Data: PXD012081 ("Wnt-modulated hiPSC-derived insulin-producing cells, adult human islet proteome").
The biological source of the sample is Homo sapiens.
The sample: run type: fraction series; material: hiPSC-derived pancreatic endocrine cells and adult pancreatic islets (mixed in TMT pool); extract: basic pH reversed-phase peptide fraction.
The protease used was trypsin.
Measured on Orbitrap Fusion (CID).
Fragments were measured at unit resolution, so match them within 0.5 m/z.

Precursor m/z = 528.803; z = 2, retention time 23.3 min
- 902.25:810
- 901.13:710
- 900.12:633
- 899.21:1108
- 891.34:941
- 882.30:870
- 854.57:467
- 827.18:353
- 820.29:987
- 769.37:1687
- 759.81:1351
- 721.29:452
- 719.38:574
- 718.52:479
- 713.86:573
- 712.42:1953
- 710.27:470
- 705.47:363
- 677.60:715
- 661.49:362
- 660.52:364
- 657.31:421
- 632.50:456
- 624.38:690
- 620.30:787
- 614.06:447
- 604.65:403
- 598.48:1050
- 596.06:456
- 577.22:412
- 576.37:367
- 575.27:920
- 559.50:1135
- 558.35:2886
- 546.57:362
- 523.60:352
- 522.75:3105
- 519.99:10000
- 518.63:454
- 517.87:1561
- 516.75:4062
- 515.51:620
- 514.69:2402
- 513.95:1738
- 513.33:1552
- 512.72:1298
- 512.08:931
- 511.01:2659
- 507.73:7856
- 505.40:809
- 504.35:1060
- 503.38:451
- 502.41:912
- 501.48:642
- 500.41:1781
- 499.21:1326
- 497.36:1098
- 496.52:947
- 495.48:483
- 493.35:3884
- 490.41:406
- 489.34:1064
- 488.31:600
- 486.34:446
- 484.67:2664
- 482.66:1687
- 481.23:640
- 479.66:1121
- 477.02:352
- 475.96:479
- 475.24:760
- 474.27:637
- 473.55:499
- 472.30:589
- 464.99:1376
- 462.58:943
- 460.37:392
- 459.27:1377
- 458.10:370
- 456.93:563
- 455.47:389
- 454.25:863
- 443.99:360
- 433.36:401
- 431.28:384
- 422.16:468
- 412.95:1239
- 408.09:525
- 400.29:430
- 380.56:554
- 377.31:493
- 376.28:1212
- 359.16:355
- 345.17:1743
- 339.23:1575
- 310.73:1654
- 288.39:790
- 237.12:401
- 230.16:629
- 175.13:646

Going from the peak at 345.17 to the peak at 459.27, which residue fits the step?
The residue mass of asparagine (N) is 114.04, which matches the gap of 114.10.

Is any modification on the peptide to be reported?
Yes, modified as follows: a TMT 6/10/11-plex tag on the N-terminus.

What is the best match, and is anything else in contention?
[+229.1629]-DNVPNLR
ID confidence: 90%

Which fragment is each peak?
175.13 -> y1+; 345.17 -> b1+; 431.28 -> a2+; 459.27 -> b2+; 460.37 -> b2+ 13C; 499.21 -> y4+; 519.99 -> prec-H2O++; 558.35 -> b3+; 559.50 -> b3+ 13C; 598.48 -> y5+; 712.42 -> y6+; 769.37 -> b5+